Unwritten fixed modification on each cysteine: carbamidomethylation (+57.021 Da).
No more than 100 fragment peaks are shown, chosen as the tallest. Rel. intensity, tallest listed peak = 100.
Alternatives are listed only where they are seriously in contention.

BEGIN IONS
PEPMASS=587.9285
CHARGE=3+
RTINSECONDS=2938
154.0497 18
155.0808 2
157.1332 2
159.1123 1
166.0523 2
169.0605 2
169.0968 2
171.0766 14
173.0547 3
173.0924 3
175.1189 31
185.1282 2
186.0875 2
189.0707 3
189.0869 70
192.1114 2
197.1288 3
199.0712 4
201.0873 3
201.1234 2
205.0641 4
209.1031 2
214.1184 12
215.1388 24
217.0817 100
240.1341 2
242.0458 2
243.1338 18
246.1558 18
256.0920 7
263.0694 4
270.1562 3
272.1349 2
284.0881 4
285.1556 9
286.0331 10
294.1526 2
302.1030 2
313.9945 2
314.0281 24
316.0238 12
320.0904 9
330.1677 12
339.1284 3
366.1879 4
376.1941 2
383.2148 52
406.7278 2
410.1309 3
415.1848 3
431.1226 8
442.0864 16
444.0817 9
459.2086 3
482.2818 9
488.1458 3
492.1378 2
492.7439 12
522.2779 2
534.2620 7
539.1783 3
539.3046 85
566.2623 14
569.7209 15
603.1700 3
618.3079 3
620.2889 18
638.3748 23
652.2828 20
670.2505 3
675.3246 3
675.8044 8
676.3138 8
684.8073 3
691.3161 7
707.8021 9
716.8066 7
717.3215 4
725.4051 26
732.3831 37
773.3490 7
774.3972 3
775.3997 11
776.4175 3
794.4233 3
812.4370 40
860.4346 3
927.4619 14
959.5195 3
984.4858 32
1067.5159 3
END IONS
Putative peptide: SELEGDM[+15.9949]GDSSVGVHAR - 0.99
Elemental formula: C69H112N22O30S | Calculated mass: 1760.7635 Da | Cleavages seen: 14 of 16 | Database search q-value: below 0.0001 | Protein match: Protein RecA (recA, Q5LRU0) | Observed mass: 1760.764 Da
Identified fragments:
217.0817,b2
539.3046,y5
189.0869,a2
383.2148,y3
812.4370,y8
984.4858,y10
175.1189,y1
725.4051,y7
215.1388,internal-EL-28
638.3748,y6
652.2828,y13^2
620.2889,y13-64^2
243.1338,internal-EL
246.1558,y2
566.2623,y11^2
927.4619,y9
330.1677,b3
492.7439,y10^2
707.8021,y14-18^2
320.0904,internal-GDM[+15.9949]
482.2818,y4
773.3490,y15^2
534.2620,y11-64^2
716.8066,y14^2
205.0641,internal-M[+15.9949]G
199.0712,b2-18
366.1879,y3-17
263.0694,internal-DM[+15.9949]
270.1562,y5^2
415.1848,internal-LEGD
1067.5159,y11-64
794.4233,y8-18
173.0547,internal-GD
459.2086,b4
684.8073,y14-64^2
192.1114,y3^2
522.2779,y5-17
406.7278,y8^2
209.1031,internal-HA

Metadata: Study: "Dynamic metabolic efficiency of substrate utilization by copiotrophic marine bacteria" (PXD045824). Species in the dataset: Alteromonas macleodii and Ruegeria pomeroyi DSS-3. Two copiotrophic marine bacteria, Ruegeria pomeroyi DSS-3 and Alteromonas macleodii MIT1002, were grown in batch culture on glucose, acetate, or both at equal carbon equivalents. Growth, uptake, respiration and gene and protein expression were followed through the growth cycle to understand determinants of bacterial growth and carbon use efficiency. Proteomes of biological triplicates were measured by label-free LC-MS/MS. Conditions of this sample: strain: DSS-3; material: cells; medium: acetate. Peptides were produced with trypsin as the protease. Measured on Orbitrap Fusion.